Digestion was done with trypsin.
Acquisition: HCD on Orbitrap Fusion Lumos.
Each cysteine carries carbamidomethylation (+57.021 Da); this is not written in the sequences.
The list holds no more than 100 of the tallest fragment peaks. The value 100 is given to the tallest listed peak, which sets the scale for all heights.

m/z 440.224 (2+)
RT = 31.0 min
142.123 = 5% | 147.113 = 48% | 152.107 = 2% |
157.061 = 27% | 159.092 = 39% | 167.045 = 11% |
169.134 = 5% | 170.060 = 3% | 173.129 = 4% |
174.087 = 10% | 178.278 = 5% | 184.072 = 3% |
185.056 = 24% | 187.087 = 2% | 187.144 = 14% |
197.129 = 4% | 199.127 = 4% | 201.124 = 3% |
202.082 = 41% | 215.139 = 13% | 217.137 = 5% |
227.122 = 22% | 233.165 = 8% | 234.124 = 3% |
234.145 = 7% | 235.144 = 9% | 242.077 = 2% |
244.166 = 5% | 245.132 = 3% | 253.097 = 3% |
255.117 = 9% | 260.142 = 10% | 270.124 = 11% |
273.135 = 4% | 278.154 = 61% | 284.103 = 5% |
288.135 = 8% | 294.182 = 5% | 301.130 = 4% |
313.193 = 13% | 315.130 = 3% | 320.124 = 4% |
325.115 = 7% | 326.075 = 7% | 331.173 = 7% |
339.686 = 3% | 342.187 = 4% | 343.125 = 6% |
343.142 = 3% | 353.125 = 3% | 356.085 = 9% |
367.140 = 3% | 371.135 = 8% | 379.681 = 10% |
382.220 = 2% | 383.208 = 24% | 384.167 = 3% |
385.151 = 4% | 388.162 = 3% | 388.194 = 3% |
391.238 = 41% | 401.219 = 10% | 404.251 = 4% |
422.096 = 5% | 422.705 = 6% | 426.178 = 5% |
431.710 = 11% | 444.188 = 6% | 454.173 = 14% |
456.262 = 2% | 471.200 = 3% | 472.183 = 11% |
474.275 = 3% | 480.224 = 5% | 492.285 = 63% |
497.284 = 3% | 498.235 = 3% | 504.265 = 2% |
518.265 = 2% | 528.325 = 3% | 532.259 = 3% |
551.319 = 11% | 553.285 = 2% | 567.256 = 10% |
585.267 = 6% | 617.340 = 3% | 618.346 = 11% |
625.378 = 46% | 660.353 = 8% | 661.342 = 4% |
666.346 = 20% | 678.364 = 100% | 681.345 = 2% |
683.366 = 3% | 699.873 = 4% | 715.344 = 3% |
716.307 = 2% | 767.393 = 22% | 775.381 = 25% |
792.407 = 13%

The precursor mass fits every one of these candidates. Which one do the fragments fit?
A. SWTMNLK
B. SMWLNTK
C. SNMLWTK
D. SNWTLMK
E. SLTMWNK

The answer is D, SNWTLMK. Matched b and y ions stand at 2 for A, 2 for B, 5 for C, 9 for D and 3 for E.

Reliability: confident, 99%
What each peak is:
y(1)	147.11
imm(W)	159.09
a(2)	174.09
b(2)-H2O	184.07
b(2)-NH3	185.06
int TL-CO	187.14
int TL-H2O	197.13
b(2)	202.08
int TL	215.14
int LM-CO	217.14
int LM	245.13
y(2)-H2O	260.14
int WT-H2O	270.12
int NW-CO	273.14
y(2)	278.15
int WT	288.14
int NW	301.13
y(5)-NH3(2+)	331.17
y(5)(2+)	339.69
b(3)-NH3	371.14
int WTL-H2O	383.21
b(3)	388.16
y(6)-NH3(2+)	388.19
y(3)	391.24
int WTL	401.22
prec-NH3(2+)	431.71
b(4)-H2O	471.20
b(4)-NH3	472.18
y(4)-H2O	474.28
y(4)	492.29
int WTLM	532.26
b(5)-NH3	585.27
y(5)-H2O	660.35
y(5)-NH3	661.34
y(5)	678.36
b(6)-NH3	716.31
y(6)-NH3	775.38
y(6)	792.41